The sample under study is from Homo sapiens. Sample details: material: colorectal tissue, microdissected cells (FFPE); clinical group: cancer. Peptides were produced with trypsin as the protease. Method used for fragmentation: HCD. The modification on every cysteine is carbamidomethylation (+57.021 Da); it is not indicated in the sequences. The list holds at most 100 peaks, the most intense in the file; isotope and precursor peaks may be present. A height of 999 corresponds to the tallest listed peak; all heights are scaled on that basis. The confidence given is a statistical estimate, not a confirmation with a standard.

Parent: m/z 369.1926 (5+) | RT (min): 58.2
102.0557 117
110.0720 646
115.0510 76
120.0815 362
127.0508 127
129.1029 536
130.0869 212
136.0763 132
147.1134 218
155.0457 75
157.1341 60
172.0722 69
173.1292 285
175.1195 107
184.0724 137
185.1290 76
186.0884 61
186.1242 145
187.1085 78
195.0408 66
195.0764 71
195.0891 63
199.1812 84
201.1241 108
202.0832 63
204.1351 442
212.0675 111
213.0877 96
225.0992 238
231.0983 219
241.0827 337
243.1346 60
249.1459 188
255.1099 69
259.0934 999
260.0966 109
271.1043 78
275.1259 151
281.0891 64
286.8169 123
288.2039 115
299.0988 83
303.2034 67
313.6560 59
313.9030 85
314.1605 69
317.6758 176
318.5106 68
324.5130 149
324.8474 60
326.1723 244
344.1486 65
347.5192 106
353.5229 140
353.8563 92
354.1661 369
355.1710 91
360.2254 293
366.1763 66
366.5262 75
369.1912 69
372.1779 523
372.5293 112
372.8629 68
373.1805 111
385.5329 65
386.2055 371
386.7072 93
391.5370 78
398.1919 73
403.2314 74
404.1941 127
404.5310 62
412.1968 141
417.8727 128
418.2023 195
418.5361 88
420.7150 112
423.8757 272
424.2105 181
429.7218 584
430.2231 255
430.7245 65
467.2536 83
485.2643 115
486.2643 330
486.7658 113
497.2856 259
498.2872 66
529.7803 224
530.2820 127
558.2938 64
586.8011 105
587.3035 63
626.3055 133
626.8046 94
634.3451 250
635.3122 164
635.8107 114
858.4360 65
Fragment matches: 147.11: y(1)+ +K, 204.14: y(2)+ +G, 303.20: y(3)+ +V, 360.23: y(4)+ +G, 497.29: y(5)+ +H, 249.15: y(5)++, 634.35: y(6)+ +H, 317.68: y(6)++, 386.21: y(7)++ +H, 858.44: y(8)+ +S, 429.72: y(8)++, 286.82: y(8)+++, 486.26: y(9)++ +L, 324.51: y(9)+++, 529.78: y(10)++ +S, 353.52: y(10)+++, 558.29: y(11)++ +G, 372.53: y(11)+++, 586.80: y(12)++ +G, 391.54: y(12)+++, 259.09: b(2)+ +EE, 372.18: b(3)+ +I, 485.26: b(4)+ +L, 129.10: y(1)-H2O+, 130.09: y(1)-NH3+, 186.12: y(2)-H2O+, 187.11: y(2)-NH3+, 420.72: y(8)-H2O++, 635.31: y(13)-NH3++, 241.08: b(2)-H2O+, 354.17: b(3)-H2O+, 467.25: b(4)-H2O+, 102.06: a(1)+, 231.10: a(2)+, 369.19: p^5, 115.05: GG internal, 157.13: LA-CO internal, 172.07: NG internal, 173.13: SL-CO internal, 184.07: GGS-H2O internal, 185.13: LA internal, 186.09: AN internal, 195.09: HG internal, 201.12: SL internal, 202.08: GGS internal, 225.10: SH internal, 243.13: EI internal, 275.13: HH internal, 110.07: immonium H, 260.10: b(2)+ isotope, 324.85: y(9)+++ isotope, 353.86: y(10)+++ isotope, 355.17: b(3)-H2O+ isotope, 372.86: y(11)+++ isotope, 373.18: b(3)+ isotope, 386.71: y(7)++ isotope, 430.22: y(8)++ isotope, 430.72: y(8)++ 2nd isotope, 486.77: y(9)++ isotope, 498.29: y(5)+ isotope, 530.28: y(10)++ isotope, 587.30: y(12)++ isotope, 635.81: y(13)-NH3++ isotope
Peptide matches:
1) EEILANGGSLSHHHGVGK (high, 99%)
Calculated mass: 1840.9180 Da; Precursor error: +4.7 ppm; Intensity explained: 74%; Cleavages seen: 15 of 17; Source protein: Alkyldihydroxyacetonephosphate synthase, peroxisomal (AGPS, O00116); Position in protein: 604-621; Organism: Homo sapiens; Stretches of unproven order: A5-N6